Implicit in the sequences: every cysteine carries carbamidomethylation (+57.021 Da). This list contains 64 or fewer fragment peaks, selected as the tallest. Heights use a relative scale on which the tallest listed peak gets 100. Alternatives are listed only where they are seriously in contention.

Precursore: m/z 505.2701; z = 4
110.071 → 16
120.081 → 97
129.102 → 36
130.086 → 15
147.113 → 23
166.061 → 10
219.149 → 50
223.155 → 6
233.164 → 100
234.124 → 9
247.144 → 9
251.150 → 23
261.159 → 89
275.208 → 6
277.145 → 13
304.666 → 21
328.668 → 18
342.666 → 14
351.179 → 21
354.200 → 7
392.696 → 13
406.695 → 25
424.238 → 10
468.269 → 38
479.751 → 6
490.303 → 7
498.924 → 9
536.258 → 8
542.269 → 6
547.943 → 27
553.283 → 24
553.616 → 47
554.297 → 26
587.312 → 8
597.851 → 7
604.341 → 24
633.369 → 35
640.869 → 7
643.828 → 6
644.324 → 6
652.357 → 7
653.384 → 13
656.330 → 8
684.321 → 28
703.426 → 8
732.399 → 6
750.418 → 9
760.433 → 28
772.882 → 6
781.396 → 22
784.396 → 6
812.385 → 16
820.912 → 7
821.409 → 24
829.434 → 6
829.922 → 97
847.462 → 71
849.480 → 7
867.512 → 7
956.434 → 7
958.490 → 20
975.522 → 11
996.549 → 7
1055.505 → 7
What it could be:
* IFVPARNNMQSGVNNTKK, 99%
PTMs: none
Intensity explained: 64%
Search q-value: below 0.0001
Residues whose order the peaks leave open: I1-F2, A5-M9, G12-V13, N14-T16
Ions assigned:
110.071 → 16 (?)
120.081 → 97 (F immonium)
129.102 → 36 (y_1-H2O)
130.086 → 15 (y_1-NH3)
147.113 → 23 (y_1)
166.061 → 10 (?)
219.149 → 50 (internal FV-CO)
223.155 → 6 (?)
233.164 → 100 (a_2)
234.124 → 9 (?)
247.144 → 9 (internal FV)
251.150 → 23 (?)
261.159 → 89 (b_2)
275.208 → 6 (y_2)
277.145 → 13 (?)
304.666 → 21 (?)
328.668 → 18 (?)
342.666 → 14 (?)
351.179 → 21 (?)
354.200 → 7 (?)
392.696 → 13 (?)
406.695 → 25 (?)
424.238 → 10 (y_8 2+)
468.269 → 38 (?)
479.751 → 6 (y_9-NH3 2+)
490.303 → 7 (?)
498.924 → 9 (?)
536.258 → 8 (?)
542.269 → 6 (?)
547.943 → 27 (?)
553.283 → 24 (internal PARNN)
553.616 → 47 (y_15 3+)
554.297 → 26 (?)
587.312 → 8 (y_5-NH3)
597.851 → 7 (?)
604.341 → 24 (y_5)
633.369 → 35 (?)
640.869 → 7 (?)
643.828 → 6 (?)
644.324 → 6 (?)
652.357 → 7 (?)
653.384 → 13 (?)
656.330 → 8 (?)
684.321 → 28 (internal PARNNM)
703.426 → 8 (?)
732.399 → 6 (?)
750.418 → 9 (?)
760.433 → 28 (y_7)
772.882 → 6 (y_14-NH3 2+)
781.396 → 22 (y_14 2+)
784.396 → 6 (?)
812.385 → 16 (?)
820.912 → 7 (y_15-H2O 2+)
821.409 → 24 (y_15-NH3 2+)
829.434 → 6 (?)
829.922 → 97 (y_15 2+)
847.462 → 71 (y_8)
849.480 → 7 (?)
867.512 → 7 (?)
956.434 → 7 (?)
958.490 → 20 (y_9-NH3)
975.522 → 11 (y_9)
996.549 → 7 (?)
1055.505 → 7 (?)

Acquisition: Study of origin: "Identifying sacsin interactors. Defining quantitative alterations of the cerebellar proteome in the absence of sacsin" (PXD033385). Species in the dataset: Homo sapiens and Mus musculus. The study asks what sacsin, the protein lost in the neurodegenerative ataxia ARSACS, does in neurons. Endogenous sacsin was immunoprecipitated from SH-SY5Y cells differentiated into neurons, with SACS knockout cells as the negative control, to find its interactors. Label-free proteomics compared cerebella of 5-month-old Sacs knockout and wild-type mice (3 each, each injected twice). Sample details: strain: C57BL/6; material: cerebellum; genotype: wild type; extract: whole tissue lysate (8 M urea); method: Orbitrap Exploris 480. Proteins were cut into peptides with trypsin. Precursor fragmentation: HCD.